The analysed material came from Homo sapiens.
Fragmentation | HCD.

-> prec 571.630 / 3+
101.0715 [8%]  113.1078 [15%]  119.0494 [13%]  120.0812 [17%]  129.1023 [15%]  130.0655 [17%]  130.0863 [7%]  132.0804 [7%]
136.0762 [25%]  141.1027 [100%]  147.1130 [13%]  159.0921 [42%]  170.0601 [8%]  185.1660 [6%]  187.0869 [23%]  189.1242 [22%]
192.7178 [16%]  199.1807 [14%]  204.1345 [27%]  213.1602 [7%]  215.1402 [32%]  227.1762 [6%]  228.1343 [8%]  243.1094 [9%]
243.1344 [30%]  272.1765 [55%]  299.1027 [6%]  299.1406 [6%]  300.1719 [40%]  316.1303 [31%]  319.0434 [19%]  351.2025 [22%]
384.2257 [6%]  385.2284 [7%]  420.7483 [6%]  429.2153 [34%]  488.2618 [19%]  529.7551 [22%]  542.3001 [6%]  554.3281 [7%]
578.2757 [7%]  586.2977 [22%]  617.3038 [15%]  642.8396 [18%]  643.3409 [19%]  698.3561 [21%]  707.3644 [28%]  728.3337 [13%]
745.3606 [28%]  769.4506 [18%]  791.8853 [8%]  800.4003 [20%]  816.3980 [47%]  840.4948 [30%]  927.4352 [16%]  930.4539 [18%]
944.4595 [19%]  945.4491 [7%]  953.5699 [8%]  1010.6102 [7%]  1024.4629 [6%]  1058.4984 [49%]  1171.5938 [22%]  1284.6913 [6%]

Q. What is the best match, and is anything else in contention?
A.
#1 IWELLNQAQEHFGK, probability 99%

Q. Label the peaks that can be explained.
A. Imm-Q at 101.0715; Imm-F at 120.0812; y1-H2O at 129.1023; y1-NH3 at 130.0863; y1 at 147.1130; Imm-W at 159.0921; int(LL-CO) at 199.1807; y2 at 204.1345; int(EL-CO) at 215.1402; int(LL) at 227.1762; int(LN) at 228.1343; int(NQ) at 243.1094; int(EL) at 243.1344; a2 at 272.1765; b2 at 300.1719; int(WE) at 316.1303; y3 at 351.2025; b3 at 429.2153; y4 at 488.2618; y9++ at 529.7551; b4 at 542.3001; y10++ at 586.2977; y5 at 617.3038; y11++ at 642.8396; y11++ isotope at 643.3409; y12-H2O++ at 698.3561; y12++ at 707.3644; y6-NH3 at 728.3337; y6 at 745.3606; y13-NH3++ at 791.8853; y13++ at 800.4003; y7 at 816.3980; y8-NH3 at 927.4352; y8 at 944.4595; y9 at 1058.4984; y10 at 1171.5938

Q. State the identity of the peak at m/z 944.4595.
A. What appears at m/z 944.4595 is y8, namely the last 8 residues (QAQEHFGK), charge 1+.

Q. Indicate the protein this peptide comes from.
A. Serotransferrin (TF, P02787), residues 282 to 295.

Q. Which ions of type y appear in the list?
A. y1, y2, y3, y4, y5, y6, y7, y8, y9, y10, y11, y12 and y13.

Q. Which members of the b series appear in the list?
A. b2, b3 and b4.